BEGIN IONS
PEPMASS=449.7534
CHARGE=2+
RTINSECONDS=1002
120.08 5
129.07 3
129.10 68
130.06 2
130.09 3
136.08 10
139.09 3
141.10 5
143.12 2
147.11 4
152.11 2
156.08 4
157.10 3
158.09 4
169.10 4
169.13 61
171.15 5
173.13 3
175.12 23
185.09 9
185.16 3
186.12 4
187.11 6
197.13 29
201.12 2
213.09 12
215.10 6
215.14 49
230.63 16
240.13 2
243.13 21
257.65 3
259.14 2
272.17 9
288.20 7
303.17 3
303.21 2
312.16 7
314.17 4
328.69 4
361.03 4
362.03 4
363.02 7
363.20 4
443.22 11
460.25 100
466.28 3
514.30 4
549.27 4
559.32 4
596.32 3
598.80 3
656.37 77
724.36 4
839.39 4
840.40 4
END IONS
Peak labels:
460.25	y4+
656.37	y6+
169.13	internal PV-CO
215.14	a2+
197.13	internal PV
175.12	y1+
243.13	b2+
230.63	y4++
443.22	y4-NH3+
185.09	internal PS
559.32	y5+
158.09	y1-NH3+
328.69	y6++
363.20	y3+
157.10	internal PS-CO
259.14	y2-NH3+
Suggested sequence: LEPVPSTR
Match probability: 99%
PTMs: none
Elemental formula: C39H67N11O13
Precursor error: +0.3 ppm
Cleavages seen: 5 of 7
From protein: Villin-1 (Vil1, Q62468)
Organism: Mus musculus
Observed mass: 897.492 Da

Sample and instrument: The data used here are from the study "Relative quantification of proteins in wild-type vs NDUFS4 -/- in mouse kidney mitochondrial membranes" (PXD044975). Source organism: Mus musculus. Recorded for this sample: material: kidney mitochondrial membranes; genotype: wild type; health: healthy; time: age 4-5 weeks. The digestion used trypsin. Instrument and fragmentation method: Q Exactive HF, HCD.